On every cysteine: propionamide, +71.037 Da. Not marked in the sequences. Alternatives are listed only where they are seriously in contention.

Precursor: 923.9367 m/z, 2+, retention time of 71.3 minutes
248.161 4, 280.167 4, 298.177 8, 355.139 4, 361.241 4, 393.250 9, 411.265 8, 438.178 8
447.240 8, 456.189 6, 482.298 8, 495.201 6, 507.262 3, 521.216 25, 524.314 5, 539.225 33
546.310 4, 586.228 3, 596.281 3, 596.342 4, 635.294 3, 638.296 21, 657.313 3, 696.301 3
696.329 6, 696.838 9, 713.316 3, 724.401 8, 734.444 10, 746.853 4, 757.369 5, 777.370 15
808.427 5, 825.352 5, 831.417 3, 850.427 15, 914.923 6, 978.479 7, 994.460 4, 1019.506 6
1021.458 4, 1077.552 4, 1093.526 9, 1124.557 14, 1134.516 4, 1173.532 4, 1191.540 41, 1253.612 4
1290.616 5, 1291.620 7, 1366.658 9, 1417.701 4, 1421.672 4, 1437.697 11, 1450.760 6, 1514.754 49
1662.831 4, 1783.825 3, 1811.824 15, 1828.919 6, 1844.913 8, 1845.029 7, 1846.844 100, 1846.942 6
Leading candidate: (-17.03)-QGWTTVGDLEGCVHYK
Confidence: 0.99
Lower-ranked matches: nothing close
Molecular formula: C82H119N21O26S
Calculated monoisotopic mass: 1845.8356 Da
Backbone bonds with an ion: 9 of 15
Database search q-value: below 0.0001
From protein: Mitogen-activated protein kinase kinase kinase kinase 4 (MAP4K4, O95819)
Residues: 1012-1027
Protein's organism: Homo sapiens
Stretches of unproven order: Q1-W3, L9-E10, G11-C12, H14-K16
Fragment assignments:
- 355.139: b(3)
- 438.178: b(4)-H2O
- 447.240: y(3)
- 456.189: b(4)
- 539.225: b(5)-H2O
- 546.310: y(4)
- 596.281: y(10)²⁺
- 638.296: b(6)-H2O
- 696.301: b(7)-NH3
- 696.329: y(12)²⁺
- 713.316: b(7)
- 746.853: y(13)²⁺
- 777.370: y(6)
- 914.923: precursor-H2O²⁺
- 1019.506: y(8)
- 1134.516: y(9)
- 1173.532: y(10)-H2O
- 1191.540: y(10)
- 1290.616: y(11)
- 1291.620: y(11) iso1
- 1846.844: precursor

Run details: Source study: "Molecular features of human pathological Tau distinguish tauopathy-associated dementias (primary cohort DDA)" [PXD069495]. The analysed material came from Homo sapiens. The sample: material: cerebral cortex; clinical group: chronic traumatic encephalopathy; extract: sarkosyl-insoluble fraction. Proteolysis was carried out with trypsin. MS/MS acquired on timsTOF Pro.